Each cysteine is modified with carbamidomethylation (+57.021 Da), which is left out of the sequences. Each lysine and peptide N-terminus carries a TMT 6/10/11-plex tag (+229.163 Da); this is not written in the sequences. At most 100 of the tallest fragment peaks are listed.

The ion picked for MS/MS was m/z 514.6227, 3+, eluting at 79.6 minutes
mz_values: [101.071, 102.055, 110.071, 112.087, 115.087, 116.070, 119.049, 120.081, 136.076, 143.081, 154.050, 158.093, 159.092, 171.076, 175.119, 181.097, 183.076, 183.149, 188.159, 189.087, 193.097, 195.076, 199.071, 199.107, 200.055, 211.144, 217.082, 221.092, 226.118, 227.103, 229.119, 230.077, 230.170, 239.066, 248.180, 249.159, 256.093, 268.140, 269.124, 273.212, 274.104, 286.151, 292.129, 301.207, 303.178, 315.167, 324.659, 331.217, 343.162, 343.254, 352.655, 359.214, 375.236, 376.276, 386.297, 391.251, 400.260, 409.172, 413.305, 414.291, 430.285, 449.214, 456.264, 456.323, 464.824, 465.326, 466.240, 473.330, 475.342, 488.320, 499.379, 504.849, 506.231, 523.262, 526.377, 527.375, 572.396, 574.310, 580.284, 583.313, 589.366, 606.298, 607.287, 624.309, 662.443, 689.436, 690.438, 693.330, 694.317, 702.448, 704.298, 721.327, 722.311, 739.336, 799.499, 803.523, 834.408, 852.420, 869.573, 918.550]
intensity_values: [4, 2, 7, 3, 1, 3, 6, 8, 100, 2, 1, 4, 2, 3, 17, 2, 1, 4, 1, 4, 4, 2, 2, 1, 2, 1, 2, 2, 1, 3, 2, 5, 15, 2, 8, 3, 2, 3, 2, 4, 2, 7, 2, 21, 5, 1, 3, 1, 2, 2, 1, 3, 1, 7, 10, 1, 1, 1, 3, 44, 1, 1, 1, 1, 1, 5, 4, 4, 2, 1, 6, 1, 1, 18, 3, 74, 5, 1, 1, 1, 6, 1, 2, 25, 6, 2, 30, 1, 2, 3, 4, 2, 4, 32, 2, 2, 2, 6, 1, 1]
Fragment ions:
immonium Y 136.08
b3 527.38
b2 414.29
y6 739.34
b4 690.44
y5 624.31
b1 301.21
y4 523.26
y1 175.12
intact tag 230.17
a2 386.30
y2-NH3 286.15
y7 852.42
a4 662.44
a3 499.38
y2 303.18
y6-NH3 722.31
internal GY-CO 193.10
y1-NH3 158.09
immonium Q 101.07
internal N[Deamidated]T-CO 189.09
a1 273.21
y3 466.24
immonium R-NH3 112.09
y6-H2O 721.33
internal N[Deamidated]T 217.08
internal N[Deamidated]TG-H2O 256.09
internal N[Deamidated]TG 274.10
internal GY 221.09
b5 803.52
internal N[Deamidated]T-H2O 199.07
y7-H2O 834.41
y5-NH3 607.29
internal YQ 292.13
internal LN[Deamidated] 229.12
y4-NH3 506.23
y3-NH3 449.21
y5-H2O 606.30
b6 918.55
First choice: AILYLN[Deamidated]TGYQR [high, 99%]
PTMs: deamidation on N6; Elemental formula: C68[13C]4H113N16[15N]O20; Calculated mass: 1540.8452 Da; Precursor mass error: +0.7 ppm; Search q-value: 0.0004; Protein match: Alpha-2-macroglobulin (A2M, Q7SIH1); Order taken from the database: none

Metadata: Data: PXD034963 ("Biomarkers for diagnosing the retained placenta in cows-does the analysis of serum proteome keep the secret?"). Material from Bos taurus was analysed. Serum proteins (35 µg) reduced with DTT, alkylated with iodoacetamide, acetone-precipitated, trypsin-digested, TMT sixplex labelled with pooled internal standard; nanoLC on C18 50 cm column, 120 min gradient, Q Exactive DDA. The sample: material: serum; time: 12-24 h after calving; mixed groups: retained placenta and physiologic puerperium samples plus pooled internal standard. enzyme=trypsin. Acquisition instrument: Q Exactive.